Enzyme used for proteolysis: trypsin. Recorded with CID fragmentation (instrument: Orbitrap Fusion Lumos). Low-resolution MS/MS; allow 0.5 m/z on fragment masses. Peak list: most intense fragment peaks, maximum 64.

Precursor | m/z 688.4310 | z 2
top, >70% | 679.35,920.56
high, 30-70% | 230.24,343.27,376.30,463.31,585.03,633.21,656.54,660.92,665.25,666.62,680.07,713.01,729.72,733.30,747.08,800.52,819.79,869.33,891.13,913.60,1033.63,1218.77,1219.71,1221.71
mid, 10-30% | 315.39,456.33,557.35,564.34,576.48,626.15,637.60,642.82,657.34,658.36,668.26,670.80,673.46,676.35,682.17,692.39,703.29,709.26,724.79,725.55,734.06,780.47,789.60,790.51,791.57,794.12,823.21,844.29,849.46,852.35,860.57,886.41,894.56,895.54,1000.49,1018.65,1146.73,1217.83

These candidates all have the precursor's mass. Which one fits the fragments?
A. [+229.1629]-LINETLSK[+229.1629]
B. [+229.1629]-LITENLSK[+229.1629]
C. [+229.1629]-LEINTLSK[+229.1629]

Selected: B, [+229.1629]-LITENLSK[+229.1629].

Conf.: 98%
Annotated peaks: y(1) +K[+229.1629] at 376.30; y(2) +S at 463.31; y(3) +L at 576.48; y(6) +TEN at 920.56; y(7) +I at 1033.63; b(1) +[+229.1629]-L at 343.27; b(2) +I at 456.33; b(3) +T at 557.35; b(5) +EN at 800.52; b(6) +L at 913.60; b(7) +S at 1000.49; y(4)-17 at 673.46; b(6)-18 at 895.54; a(1) at 315.39; precursor-18(2+) at 679.35